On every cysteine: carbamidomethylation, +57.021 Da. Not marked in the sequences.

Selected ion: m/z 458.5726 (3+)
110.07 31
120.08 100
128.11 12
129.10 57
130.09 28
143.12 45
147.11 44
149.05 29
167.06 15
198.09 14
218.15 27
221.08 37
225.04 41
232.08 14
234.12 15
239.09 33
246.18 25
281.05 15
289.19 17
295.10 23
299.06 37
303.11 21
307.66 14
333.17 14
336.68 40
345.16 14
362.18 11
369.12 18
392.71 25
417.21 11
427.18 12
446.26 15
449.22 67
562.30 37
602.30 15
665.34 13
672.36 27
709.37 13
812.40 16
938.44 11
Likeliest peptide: GLHKNDFICAAK (very strong, 99%)
Modifications: only the fixed ones; Chemical formula: C60H96N18O17S; Error: +2.8 ppm; Explained intensity: 55%; Bond coverage: 8 of 11; Protein match: Putative pterin-4-alpha-carbinolamine dehydratase (VC_A0827, Q9KLB9); Order taken from the database: G1-L2, H3-K4, N5-D6
Peaks accounted for:
110.07 31 imm H
120.08 100 imm F
128.11 12 ?
129.10 57 y1-H2O
130.09 28 y1-NH3
143.12 45 a2
147.11 44 y1
149.05 29 ?
167.06 15 ?
198.09 14 ?
218.15 27 y2
221.08 37 ?
225.04 41 ?
232.08 14 CA internal
234.12 15 ?
239.09 33 ?
246.18 25 ?
281.05 15 ?
289.19 17 y3
295.10 23 ?
299.06 37 ?
303.11 21 CAA internal
307.66 14 ?
333.17 14 b6²⁺
336.68 40 ?
345.16 14 ICA internal
362.18 11 ?
369.12 18 ?
392.71 25 ?
417.21 11 ?
427.18 12 ?
446.26 15 ?
449.22 67 y4
562.30 37 y5
602.30 15 y10²⁺
665.34 13 b6
672.36 27 ?
709.37 13 y6
812.40 16 b7
938.44 11 y8

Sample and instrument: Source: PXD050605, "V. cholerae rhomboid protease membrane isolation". The biological source of the sample is Vibrio cholerae O1 biovar El Tor str. N16961. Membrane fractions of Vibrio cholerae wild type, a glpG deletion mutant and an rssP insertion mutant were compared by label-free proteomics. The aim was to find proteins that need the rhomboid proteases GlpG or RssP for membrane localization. The sample: strain: N16961; material: membrane fraction; fraction: gel band 10. The proteins underwent trypsin digestion. The instrument in this experiment was Orbitrap Fusion Lumos.